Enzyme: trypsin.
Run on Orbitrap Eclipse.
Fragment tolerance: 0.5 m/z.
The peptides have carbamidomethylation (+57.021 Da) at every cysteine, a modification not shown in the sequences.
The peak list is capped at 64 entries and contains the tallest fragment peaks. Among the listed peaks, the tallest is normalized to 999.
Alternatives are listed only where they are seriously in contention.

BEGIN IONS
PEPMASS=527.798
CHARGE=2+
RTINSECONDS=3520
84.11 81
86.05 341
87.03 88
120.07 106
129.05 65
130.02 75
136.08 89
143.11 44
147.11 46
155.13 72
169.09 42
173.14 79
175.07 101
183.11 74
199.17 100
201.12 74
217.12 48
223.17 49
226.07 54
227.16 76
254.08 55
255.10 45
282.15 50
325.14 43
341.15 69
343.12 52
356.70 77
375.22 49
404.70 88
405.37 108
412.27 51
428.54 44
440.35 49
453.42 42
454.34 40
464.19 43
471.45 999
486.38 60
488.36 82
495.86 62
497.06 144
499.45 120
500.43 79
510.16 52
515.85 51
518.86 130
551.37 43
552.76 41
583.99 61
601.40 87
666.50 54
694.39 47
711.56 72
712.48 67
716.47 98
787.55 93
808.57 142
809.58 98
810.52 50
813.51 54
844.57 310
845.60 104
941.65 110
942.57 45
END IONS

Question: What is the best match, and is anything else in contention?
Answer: LPGADLLAER (99%)

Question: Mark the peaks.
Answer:
y1 175.07
y3 375.22
y4 488.36
y5 601.40
y6 716.47
y7 787.55
y8 844.57
y9 941.65
y9^2 471.45
b5 454.34
precursor-18^2 518.86
y8 M+1 845.60
y9 M+1 942.57